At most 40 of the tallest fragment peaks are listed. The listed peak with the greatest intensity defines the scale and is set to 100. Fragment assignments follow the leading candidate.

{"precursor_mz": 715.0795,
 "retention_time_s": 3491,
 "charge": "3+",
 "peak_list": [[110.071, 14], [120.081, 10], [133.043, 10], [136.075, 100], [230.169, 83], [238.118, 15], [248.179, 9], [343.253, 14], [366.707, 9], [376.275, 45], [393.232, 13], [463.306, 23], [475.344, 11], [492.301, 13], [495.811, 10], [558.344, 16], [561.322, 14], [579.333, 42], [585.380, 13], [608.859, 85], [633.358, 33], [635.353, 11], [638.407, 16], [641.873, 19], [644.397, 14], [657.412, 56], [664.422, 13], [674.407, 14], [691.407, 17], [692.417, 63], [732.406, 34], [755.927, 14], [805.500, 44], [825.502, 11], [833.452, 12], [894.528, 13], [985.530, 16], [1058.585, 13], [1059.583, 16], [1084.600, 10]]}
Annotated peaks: y1 +K(tmt) = 376.275, y2 +S = 463.306, y4 +GD = 635.353, y5 +P = 732.406, y5(2+) = 366.707, y6 +T = 833.452, b1 +(tmt)-L = 343.253, b3 +TN = 558.344, b4 +V = 657.412, b6 +PA = 825.502, b7 +C(cam) = 985.530, b8 +V = 1084.600, immonium C(cam) = 133.043, intact tag = 230.169
Top hit: (tmt)-LTNVPAC(cam)VLITPGDSK(tmt) [99%]
Modified residues: a TMT 6/10/11-plex tag on the N-terminus, carbamidomethylation on C7 and a TMT 6/10/11-plex tag on K16
Chemical formula: C89[13C]8H165N21[15N]2O28S
Precursor error: +2.0 ppm
Share of listed intensity explained: 36%
Bond coverage: 11 of 15
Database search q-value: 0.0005
From protein: Proline-rich protein 11 (PRR11, Q96HE9)
Species: Homo sapiens
Neutral mass: 2142.217 Da
Order not shown by the fragments: T2-N3, P5-A6, G13-D14

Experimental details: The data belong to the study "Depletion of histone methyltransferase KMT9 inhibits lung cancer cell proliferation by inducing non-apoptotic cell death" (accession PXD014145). The sample was taken from Homo sapiens. Recorded for this sample: strain: A549; material: cells; time: 3 days after transfection; medium: DMEM with 10% fetal calf serum; mixed conditions: siControl and siKMT9alpha knock-down, 4 replicates each. Protease: trypsin. The peptide ions were fragmented by HCD; the mass spectrometer was Q Exactive.